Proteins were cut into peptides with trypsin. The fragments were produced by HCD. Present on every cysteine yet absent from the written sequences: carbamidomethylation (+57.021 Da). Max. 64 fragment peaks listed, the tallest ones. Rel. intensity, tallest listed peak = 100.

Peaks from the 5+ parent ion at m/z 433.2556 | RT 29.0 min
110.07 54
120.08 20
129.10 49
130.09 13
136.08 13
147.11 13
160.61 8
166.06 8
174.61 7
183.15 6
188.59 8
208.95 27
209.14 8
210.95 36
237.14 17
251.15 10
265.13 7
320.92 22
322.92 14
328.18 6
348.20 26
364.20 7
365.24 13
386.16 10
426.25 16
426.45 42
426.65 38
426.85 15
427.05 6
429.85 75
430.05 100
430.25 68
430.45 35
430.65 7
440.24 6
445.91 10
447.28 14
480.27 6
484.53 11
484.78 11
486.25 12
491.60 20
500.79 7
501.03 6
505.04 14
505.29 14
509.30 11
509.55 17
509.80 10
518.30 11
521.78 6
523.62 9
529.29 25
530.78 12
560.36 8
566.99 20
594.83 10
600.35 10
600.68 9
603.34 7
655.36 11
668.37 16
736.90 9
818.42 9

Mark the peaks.
y1 147.11; y4 518.30; y5 655.36; y5 2+ 328.18; y6 818.42; y8 2+ 530.78; y9 2+ 594.83; y10 2+ 668.37; y10 3+ 445.91; y11 2+ 736.90; y11 3+ 491.60; y12 3+ 529.29; y13 3+ 566.99; b3 365.24; y1-H2O 129.10; y1-NH3 130.09; y8-H2O 2+ 521.78; b3-NH3 348.20; b3-NH3 2+ 174.61; b4-NH3 447.28; b5-NH3 560.36; b10-NH3 2+ 600.35; prec-NH3 5+ 429.85; immonium H 110.07; immonium F 120.08; immonium Y 136.08; prec-NH3 5+ isotope 430.05; prec-NH3 5+ 2nd isotope 430.25; prec-NH3 5+ 3rd isotope 430.45

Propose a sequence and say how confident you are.
KVHVILHFKNKYHENKK
Probability: 0.99
Other candidates: none close

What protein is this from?
Calreticulin-3 (CALR3, Q96L12), residues 143 to 159.

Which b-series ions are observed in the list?
b3.